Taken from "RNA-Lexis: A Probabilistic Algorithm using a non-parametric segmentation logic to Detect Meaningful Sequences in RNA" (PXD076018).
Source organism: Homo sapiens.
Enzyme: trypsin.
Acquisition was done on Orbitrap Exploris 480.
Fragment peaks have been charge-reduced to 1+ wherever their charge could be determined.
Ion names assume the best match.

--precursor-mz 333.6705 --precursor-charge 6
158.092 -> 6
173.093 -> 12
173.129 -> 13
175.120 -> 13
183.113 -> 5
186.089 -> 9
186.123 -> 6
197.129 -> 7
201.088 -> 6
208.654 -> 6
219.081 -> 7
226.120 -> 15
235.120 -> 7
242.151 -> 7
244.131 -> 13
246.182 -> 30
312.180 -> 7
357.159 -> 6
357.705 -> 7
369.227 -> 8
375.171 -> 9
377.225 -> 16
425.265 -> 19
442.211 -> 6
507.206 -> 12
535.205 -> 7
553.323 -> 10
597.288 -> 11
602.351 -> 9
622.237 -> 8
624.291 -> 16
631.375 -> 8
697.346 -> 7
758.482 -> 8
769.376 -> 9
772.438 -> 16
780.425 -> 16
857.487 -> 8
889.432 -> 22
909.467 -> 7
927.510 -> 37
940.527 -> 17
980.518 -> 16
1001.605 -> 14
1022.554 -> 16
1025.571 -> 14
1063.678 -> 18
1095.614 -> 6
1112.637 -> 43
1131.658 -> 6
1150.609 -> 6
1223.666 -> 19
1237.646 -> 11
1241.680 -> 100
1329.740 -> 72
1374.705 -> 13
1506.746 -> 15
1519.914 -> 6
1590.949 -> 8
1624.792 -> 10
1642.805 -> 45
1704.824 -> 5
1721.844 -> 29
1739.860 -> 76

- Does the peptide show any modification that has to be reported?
  Modifications to report: none.

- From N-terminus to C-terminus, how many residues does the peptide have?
  Length: 17 residues.

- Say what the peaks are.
  y1+: 175.12
y6+: 780.43
y7+: 909.47
y8+: 1022.55
y9+: 1150.61
y10+: 1237.65
y11+: 1374.71
y13+: 1642.81
y14+: 1739.86
y1-NH3+: 158.09
y13-H2O+: 1624.79
y14-H2O+: 1721.84

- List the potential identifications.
  SGLPHMHSQLEHRPSQR (firm, 99%)

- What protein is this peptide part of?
  Eukaryotic translation initiation factor 4E transporter (EIF4ENIF1, Q9NRA8), residues 932 to 948.

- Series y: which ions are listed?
  y1, y6, y7, y8, y9, y10, y11, y13 and y14.

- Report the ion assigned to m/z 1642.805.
  The ion y13+ accounts for m/z 1642.805: the last 13 residues (HMHSQLEHRPSQR), charge 1+.